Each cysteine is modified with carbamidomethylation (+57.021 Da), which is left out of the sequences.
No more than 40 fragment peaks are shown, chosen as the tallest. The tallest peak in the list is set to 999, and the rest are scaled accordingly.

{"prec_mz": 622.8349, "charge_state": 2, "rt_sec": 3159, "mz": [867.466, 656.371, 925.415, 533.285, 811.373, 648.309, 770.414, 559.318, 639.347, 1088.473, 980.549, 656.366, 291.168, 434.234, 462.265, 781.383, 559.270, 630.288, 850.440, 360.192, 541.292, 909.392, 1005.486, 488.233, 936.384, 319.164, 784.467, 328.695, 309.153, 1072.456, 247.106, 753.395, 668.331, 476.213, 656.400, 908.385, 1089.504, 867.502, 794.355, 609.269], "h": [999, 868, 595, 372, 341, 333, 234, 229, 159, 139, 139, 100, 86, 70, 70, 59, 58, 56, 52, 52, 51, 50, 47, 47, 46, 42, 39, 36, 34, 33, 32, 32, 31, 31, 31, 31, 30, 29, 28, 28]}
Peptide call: YTLPNPPSISR
Conf.: very strong
Mods: none | Calculated mass: 1243.6561 Da | Mass error: -0.7 ppm | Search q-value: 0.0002 | Residues whose order the peaks leave open: Y1-T2, S8-R11
Peak assignments:
247.106  b2-H2O
309.153  PNP internal
360.192  b3-H2O
434.234  y8²⁺
462.265  y4
559.318  y5
639.347  y6-NH3
656.371  y6
770.414  y7
850.440  y8-NH3
867.466  y8
980.549  y9

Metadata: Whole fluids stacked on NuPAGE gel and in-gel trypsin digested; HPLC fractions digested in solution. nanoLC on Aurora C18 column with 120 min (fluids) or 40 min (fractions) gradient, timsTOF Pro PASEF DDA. Digestion: trypsin. The instrument used was timsTOF Pro.